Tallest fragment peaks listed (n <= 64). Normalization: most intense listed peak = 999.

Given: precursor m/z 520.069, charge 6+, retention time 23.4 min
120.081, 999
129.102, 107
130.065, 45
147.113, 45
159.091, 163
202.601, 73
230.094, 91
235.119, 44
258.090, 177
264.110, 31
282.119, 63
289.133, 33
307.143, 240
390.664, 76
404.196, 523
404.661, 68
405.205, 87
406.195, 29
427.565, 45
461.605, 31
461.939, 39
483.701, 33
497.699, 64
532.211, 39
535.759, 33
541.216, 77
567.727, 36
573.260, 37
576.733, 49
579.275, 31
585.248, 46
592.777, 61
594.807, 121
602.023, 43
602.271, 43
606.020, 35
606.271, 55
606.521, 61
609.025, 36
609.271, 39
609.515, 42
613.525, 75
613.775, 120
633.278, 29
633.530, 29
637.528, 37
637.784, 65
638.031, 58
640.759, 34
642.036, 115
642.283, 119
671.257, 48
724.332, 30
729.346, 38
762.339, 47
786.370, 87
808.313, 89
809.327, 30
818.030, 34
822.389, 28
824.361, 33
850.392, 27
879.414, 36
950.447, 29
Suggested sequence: SGHTC(+57.02)QHWSAQTPHTHNRTPENFPC(+57.02)K
Confidence: 90%
Mods: carbamidomethylation on C5 and carbamidomethylation on C25; Matched intensity: 59%; Bonds covered: 10 of 25; Protein's organism: Homo sapiens; Neutral mass: 3114.370 Da; Termini: one end was not made by the enzyme; Order not fixed by the main ion series: S1-H3, T4-Q6, T12-F23
What each peak is:
imm. F 120.081
y1-H2O 129.102
y1 147.113
imm. W 159.091
y3^2 202.601
int(PC(+57.02)-CO) 230.094
int(PH) 235.119
int(PC(+57.02)) 258.090
b3-H2O 264.110
b3 282.119
y2-H2O 289.133
y2 307.143
y3 404.196
b7^2 404.661
b8^2 497.699
b9-H2O^2 532.211
b9^2 541.216
b10-H2O^2 567.727
b10^2 576.733
b11^2 640.759
b6 671.257
b7 808.313

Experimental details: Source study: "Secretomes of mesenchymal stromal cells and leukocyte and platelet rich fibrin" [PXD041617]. Biological source: Homo sapiens. Experimental condition: material: L-PRF conditioned medium; extract: conditioned medium, 3 kDa ultrafiltration. Cleaved with trypsin. Instrument: LTQ Orbitrap Elite (fragmentation by HCD).